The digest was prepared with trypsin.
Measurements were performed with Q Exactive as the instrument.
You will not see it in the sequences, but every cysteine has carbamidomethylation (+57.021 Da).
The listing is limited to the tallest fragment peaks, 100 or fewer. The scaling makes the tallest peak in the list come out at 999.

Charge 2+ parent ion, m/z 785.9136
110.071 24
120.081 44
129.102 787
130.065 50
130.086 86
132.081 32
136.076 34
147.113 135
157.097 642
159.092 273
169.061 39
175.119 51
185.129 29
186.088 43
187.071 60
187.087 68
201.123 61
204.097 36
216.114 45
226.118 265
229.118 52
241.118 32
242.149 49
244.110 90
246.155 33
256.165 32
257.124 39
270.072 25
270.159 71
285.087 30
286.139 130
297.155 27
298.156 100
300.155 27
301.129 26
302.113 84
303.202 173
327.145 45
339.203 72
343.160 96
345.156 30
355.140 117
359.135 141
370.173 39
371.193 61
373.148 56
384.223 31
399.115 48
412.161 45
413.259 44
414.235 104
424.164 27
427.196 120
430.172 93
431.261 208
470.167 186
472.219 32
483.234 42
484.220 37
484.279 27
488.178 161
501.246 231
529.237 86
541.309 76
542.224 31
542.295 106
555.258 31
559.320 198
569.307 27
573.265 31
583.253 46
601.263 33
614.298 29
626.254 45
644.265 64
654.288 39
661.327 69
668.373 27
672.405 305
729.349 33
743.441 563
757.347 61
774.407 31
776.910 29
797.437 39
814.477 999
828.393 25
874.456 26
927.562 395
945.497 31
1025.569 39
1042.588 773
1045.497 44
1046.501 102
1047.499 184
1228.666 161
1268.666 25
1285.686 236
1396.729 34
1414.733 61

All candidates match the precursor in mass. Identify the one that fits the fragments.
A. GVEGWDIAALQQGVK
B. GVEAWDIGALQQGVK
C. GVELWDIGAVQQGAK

A
Tally of matched b and y ions: 19 for A, 11 for B and 5 for C.

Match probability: 0.99
Fragment matches:
mz,ion
814.477,y8
129.102,a2
1042.588,y10
157.097,b2
743.441,y7
927.562,y9
672.405,y6
159.092,imm. W
1285.686,y12
501.246,a5
431.261,y4
559.320,y5
303.202,y3
488.178,int EGWD
1228.666,y11
359.135,int GWD
147.113,y1
286.139,b3
355.140,int EGW-H2O
542.295,y5-NH3
414.235,y4-NH3
343.160,b4
244.110,int GW
529.237,b5
130.086,y1-NH3
302.113,int WD
644.265,b6
1414.733,y13
371.193,int DIAA
757.347,b7
201.123,int VE-CO
187.071,int EG
373.148,int EGW
229.118,int VE
242.149,int LQ
216.114,int GW-CO
626.254,b6-H2O
186.088,int QG
1025.569,y10-NH3
169.061,int EG-H2O
257.124,int QQ
1396.729,y13-H2O
256.165,int IAA
472.219,int VEGW
384.223,int AALQ
185.129,int IA
776.910,precursor-H2O++
300.155,int DIA
828.393,b8
1268.666,y12-NH3